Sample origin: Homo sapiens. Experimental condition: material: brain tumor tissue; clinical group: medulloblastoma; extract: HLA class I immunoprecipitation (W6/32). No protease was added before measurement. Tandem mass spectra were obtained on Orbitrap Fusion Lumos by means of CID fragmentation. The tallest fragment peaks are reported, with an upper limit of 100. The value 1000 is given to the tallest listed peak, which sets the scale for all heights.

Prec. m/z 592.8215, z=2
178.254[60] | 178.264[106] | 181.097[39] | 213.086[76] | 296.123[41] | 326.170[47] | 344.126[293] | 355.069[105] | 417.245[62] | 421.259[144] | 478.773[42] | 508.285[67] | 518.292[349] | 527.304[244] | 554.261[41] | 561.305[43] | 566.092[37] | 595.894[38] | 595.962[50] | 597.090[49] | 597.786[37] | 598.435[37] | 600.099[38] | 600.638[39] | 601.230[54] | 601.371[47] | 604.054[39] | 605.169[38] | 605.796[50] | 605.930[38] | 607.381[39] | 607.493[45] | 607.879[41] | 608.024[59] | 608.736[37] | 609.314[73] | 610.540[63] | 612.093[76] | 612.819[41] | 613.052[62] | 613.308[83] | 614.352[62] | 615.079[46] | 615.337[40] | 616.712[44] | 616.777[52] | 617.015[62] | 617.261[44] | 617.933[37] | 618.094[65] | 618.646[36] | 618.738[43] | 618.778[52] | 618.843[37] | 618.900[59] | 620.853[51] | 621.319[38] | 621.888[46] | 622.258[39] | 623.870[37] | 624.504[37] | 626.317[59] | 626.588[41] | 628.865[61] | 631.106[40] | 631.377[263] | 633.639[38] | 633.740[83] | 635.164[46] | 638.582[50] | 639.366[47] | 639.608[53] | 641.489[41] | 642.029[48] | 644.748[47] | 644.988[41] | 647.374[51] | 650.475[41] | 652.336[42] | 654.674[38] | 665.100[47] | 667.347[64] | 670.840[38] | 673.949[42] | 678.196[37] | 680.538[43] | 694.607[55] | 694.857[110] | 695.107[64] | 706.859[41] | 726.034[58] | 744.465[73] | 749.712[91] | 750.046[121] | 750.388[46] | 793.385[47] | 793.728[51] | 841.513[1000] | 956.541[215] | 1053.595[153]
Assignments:
417.245  y3
518.292  y4
631.377  y5
744.465  y6
841.513  y7
421.259  y7++
956.541  y8
478.773  y8++
1053.595  y9
527.304  y9++
344.126  b3
554.261  b5
667.347  b6
614.352  y5-NH3
750.388  b7-H2O
213.086  PD internal
326.170  DPL internal
Proposed sequence: MPDPLLTREL - very high, 99%
PTMs: none
Formula: C52H89N13O16S
Calculated mass: 1183.6271 Da
Mass error: +1.1 ppm
Intensity explained: 43%
From protein: Rho GTPase-activating protein 6 (ARHGAP6, O43182)